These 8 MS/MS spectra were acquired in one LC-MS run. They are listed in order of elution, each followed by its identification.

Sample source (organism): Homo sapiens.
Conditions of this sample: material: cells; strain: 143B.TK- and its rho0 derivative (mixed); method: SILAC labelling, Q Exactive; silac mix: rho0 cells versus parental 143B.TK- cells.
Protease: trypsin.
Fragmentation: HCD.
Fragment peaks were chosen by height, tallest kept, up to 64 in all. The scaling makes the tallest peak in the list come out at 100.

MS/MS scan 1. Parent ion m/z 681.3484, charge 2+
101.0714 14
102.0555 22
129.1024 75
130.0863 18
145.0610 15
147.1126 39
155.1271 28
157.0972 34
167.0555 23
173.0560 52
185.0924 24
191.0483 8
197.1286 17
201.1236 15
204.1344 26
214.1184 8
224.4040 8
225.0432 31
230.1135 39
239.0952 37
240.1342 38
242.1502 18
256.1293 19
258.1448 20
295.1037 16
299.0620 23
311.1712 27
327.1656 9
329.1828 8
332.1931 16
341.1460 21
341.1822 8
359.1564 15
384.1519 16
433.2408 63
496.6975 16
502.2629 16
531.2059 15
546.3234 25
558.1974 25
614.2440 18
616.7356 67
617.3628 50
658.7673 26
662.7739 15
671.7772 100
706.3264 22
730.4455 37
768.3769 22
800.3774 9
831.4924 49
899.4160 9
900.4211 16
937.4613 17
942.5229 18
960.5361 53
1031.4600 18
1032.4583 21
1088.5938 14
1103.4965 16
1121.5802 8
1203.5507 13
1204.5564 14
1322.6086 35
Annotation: y1 at 147.11 | y2 at 204.13 | y3 at 332.19 | y4 at 433.24 | y5 at 546.32 | y6 at 617.36 | y7 at 730.45 | y8 at 831.49 | y9 at 960.54 | y10 at 1088.59 | b1 at 173.06 | b4 at 531.21 | y1-H2O at 129.10 | y1-NH3 at 130.09 | y9-H2O at 942.52 | b3-H2O at 384.15 | b5-H2O at 614.24 | a1 at 145.06 | internal-TQE-H2O at 341.15 | internal-TQE at 359.16 | imm Q at 101.07 | imm E at 102.06
Interpretation: [Carbamyl]-ETQETLALTQGK [0.99]
Organism: Homo sapiens
Observed mass: 1360.682 Da
Order taken from the database: none

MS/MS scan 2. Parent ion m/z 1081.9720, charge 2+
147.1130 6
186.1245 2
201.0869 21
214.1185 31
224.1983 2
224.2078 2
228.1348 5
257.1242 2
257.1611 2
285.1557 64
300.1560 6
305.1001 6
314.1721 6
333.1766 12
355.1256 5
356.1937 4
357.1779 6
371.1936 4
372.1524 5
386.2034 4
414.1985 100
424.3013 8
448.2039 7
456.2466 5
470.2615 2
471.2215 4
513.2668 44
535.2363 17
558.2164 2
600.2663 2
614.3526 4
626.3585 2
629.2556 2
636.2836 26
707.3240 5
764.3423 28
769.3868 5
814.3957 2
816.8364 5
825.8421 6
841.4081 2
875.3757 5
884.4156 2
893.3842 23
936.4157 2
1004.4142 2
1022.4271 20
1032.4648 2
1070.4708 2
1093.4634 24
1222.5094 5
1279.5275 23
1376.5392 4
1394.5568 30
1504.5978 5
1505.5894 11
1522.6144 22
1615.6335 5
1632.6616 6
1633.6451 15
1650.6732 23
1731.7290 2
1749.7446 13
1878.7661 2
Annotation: y1 at 147.11 | y3 at 333.18 | y4 at 448.20 | y5 at 535.24 | y6 at 636.28 | y7 at 707.32 | y8 at 764.34 | y9 at 893.38 | y10 at 1022.43 | y11 at 1093.46 | y12 at 1222.51 | y13 at 1279.53 | y14 at 1394.56 | y15 at 1522.61 | y16 at 1650.67 | y16 2+ at 825.84 | y17 at 1749.74 | y17 2+ at 875.38 | b2 at 214.12 | b3 at 285.16 | b4 at 414.20 | b5 at 513.27 | b7 at 769.39 | b8 at 884.42 | b10 at 1070.47 | y10-H2O at 1004.41 | y14-H2O at 1376.54 | y15-H2O at 1504.60 | y15-NH3 at 1505.59 | y16-H2O at 1632.66 | y16-NH3 at 1633.65 | y16-H2O 2+ at 816.84 | y17-H2O at 1731.73 | a2 at 186.12 | a3 at 257.16 | a4 at 386.20 | internal-AE at 201.09 | internal-VQ at 228.13 | internal-QQ at 257.12 | internal-AEV at 300.16 | internal-LAE at 314.17 | internal-VQQ at 356.19 | internal-EVQ at 357.18 | internal-QQD at 372.15 | internal-VQQD at 471.22
Interpretation: [Carbamyl]-GLAEVQQDGEAEEGATSDGEK [0.99]
Organism: Homo sapiens
Observed mass: 2161.929 Da
Order taken from the database: G1-L2, G19-E20

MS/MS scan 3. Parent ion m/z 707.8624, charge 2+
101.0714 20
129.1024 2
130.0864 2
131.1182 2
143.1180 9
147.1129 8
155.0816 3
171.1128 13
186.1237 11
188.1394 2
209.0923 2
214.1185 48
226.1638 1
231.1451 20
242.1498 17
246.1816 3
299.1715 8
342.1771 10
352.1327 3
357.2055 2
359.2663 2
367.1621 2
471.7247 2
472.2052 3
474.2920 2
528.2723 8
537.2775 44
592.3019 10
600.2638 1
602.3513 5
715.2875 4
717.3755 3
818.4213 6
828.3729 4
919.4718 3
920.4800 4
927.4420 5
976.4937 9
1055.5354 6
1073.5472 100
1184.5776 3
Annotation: y1 at 147.11 | y2 at 246.18 | y3 at 359.27 | y4 at 474.29 | y5 at 602.35 | y6 at 717.38 | y7 at 818.42 | y8 at 919.47 | y9 at 976.49 | y10 at 1073.55 | y10 2+ at 537.28 | b2 at 214.12 | b3 at 342.18 | y1-H2O at 129.10 | y1-NH3 at 130.09 | y10-H2O at 1055.54 | y10-H2O 2+ at 528.27 | y11-NH3 at 1184.58 | y11-H2O 2+ at 592.30 | a2 at 186.12 | internal-PG at 155.08 | internal-LQ at 242.15 | internal-DQDL at 472.21 | internal-PGTTDQ at 600.26 | imm Q at 101.07 | y8 iso1 at 920.48
Interpretation: [Carbamyl]-GLQPGTTDQDLVK [0.99]
Organism: Homo sapiens
Observed mass: 1413.710 Da
Order taken from the database: G1-L2

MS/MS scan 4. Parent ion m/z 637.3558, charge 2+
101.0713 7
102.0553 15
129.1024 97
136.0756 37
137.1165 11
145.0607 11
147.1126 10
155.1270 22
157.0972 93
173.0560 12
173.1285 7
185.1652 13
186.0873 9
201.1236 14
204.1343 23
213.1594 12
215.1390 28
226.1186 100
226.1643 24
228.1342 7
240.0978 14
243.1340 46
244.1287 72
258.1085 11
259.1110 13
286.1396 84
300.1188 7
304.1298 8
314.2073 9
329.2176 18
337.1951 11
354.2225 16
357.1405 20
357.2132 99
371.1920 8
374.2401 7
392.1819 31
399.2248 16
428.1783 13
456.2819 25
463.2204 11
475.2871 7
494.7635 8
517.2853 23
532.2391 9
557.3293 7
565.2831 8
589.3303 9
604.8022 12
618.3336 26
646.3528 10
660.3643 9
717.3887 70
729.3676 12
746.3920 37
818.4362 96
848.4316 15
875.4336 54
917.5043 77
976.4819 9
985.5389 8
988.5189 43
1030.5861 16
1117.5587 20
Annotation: y1 at 147.11 | y2 at 204.13 | y4 at 374.24 | y5 at 475.29 | y6 at 589.33 | y7 at 660.36 | y8 at 717.39 | y9 at 818.44 | y10 at 917.50 | y11 at 1030.59 | b1 at 145.06 | b2 at 244.13 | b3 at 357.21 | b4 at 456.28 | b5 at 557.33 | y1-H2O at 129.10 | b2-H2O at 226.12 | a3 at 329.22 | internal-GIG at 228.13 | internal-IVT at 314.21
Interpretation: [Carbamyl]-TVIVTGANTGIGK [0.90]
Organism: Homo sapiens
Observed mass: 1272.697 Da
Order taken from the database: G10-I11

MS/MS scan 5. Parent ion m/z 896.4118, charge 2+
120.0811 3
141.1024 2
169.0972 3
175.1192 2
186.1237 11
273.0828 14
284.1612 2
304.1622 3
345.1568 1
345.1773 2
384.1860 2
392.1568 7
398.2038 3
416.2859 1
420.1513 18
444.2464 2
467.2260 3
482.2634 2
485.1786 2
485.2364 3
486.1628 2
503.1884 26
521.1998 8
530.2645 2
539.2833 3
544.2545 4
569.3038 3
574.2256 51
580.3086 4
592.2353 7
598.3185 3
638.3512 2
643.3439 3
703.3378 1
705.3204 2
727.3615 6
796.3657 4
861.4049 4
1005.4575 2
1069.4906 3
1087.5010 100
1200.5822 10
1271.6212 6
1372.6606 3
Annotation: y1 at 175.12 | y2 at 304.16 | y6 at 703.34 | y8 at 861.40 | y10 at 1087.50 | y10 2+ at 544.25 | y11 at 1200.58 | y12 at 1271.62 | y13 at 1372.66 | b2 at 273.08 | b3 at 420.15 | b4 at 521.20 | b5 at 592.24 | b6 at 705.32 | y10-H2O at 1069.49 | b4-H2O at 503.19 | b5-H2O at 574.23 | a3 at 392.16 | imm F at 120.08
Interpretation: [Carbamyl]-DNFTAIPEGTNGVEER [0.99]
Organism: Homo sapiens
Observed mass: 1790.809 Da
Order taken from the database: D1-N2, P7-E8, G9-T10, N11-E14

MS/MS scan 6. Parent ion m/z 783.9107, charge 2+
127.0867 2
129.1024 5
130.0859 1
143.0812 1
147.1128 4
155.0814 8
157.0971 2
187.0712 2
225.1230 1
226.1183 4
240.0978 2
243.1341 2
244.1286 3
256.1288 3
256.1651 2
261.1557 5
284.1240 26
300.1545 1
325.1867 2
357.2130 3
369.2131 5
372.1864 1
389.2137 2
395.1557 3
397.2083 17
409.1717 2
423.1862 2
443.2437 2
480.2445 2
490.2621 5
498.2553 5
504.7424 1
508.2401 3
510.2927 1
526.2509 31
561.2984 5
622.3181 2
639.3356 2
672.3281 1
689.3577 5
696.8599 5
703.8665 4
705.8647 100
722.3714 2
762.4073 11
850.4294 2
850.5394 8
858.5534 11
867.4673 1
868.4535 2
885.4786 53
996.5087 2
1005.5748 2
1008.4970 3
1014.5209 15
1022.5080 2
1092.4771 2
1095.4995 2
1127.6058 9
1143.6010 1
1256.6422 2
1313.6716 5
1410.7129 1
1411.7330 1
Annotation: y1 at 147.11 | y2 at 261.16 | y3 at 389.21 | y4 at 490.26 | y5 at 561.30 | y6 at 689.36 | y8 at 885.48 | y8 2+ at 443.24 | y9 at 1014.52 | y10 at 1127.61 | y11 at 1256.64 | y12 at 1313.67 | y13 at 1410.71 | y13 2+ at 705.86 | b1 at 157.10 | y1-NH3 at 130.09 | y2-NH3 at 244.13 | y3-NH3 at 372.19 | y6-NH3 at 672.33 | y8-H2O at 867.47 | y8-NH3 at 868.45 | y9-H2O at 996.51 | y13-H2O 2+ at 696.86 | a1 at 129.10 | internal-PG-CO at 127.09 | internal-PG at 155.08 | internal-GE at 187.07 | internal-EL-H2O at 225.12 | internal-EL at 243.13 | internal-PGE at 284.12 | internal-GEL at 300.15 | internal-PVQ at 325.19 | internal-PGEL at 397.21 | internal-PGELE at 526.25
Interpretation: [Carbamyl]-LPGELEPVQATQNK [0.99]
Organism: Homo sapiens
Observed mass: 1565.807 Da
Order taken from the database: P7-V8

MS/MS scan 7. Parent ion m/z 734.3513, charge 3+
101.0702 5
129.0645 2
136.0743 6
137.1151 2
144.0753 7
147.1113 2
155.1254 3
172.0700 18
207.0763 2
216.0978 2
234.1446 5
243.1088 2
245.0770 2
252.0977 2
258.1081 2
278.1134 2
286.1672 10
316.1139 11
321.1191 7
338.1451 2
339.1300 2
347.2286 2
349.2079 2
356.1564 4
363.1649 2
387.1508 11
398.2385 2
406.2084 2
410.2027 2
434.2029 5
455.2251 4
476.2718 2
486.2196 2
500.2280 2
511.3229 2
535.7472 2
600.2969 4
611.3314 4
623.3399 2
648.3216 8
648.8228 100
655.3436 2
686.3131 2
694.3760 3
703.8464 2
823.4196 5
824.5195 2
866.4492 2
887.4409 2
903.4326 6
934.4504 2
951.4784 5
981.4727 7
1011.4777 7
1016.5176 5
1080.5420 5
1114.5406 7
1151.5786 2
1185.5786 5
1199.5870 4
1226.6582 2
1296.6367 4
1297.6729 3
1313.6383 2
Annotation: y1 at 147.11 | y2 at 234.14 | y3 at 347.23 | y4 at 476.27 | y5 at 623.34 | y6 at 694.38 | y7 at 823.42 | y8 at 951.48 | y9 at 1114.54 | y10 at 1185.58 | y11 at 1313.64 | y8-NH3 at 934.45 | y11-H2O 2+ at 648.32 | imm Q at 101.07 | imm Y at 136.07
Interpretation: [Acetyl]-QTTVSNSQQAYQEAFEISK [0.99]
Organism: Homo sapiens
Observed mass: 2200.032 Da
Order taken from the database: Q1-Q8

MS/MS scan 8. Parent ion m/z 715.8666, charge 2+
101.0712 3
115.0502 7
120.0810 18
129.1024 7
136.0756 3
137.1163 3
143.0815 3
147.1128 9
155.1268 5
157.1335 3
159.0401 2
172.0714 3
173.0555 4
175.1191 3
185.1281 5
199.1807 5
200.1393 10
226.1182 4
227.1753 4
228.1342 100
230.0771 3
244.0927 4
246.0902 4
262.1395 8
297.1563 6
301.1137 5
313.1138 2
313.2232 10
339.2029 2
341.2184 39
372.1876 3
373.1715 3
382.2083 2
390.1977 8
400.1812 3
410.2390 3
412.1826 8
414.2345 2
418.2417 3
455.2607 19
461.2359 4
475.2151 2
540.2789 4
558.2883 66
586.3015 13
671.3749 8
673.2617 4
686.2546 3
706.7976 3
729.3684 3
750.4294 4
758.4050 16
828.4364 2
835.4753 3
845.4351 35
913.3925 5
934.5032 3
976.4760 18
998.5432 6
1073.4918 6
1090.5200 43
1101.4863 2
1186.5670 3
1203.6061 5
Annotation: y1 at 147.11 | y2 at 262.14 | y3 at 390.20 | y4 at 461.24 | y5 at 558.29 | y6 at 671.37 | y7 at 758.41 | y8 at 845.44 | y9 at 976.48 | y10 at 1090.52 | y11 at 1203.61 | b1 at 115.05 | b2 at 228.13 | b3 at 341.22 | b4 at 455.26 | b5 at 586.30 | y1-H2O at 129.10 | y3-H2O at 372.19 | y3-NH3 at 373.17 | y5-H2O at 540.28 | y10-NH3 at 1073.49 | y11-NH3 at 1186.57 | a2 at 200.14 | a3 at 313.22 | internal-LI-CO at 199.18 | internal-LI at 227.18 | internal-QD at 244.09 | internal-NM at 246.09 | internal-PAQ at 297.16 | internal-LPAQ at 410.24 | internal-PAQD at 412.18 | imm Q at 101.07
Interpretation: [Carbamyl]-ALINMSSLPAQDK [0.99]
Organism: Homo sapiens
Observed mass: 1429.719 Da
Order taken from the database: none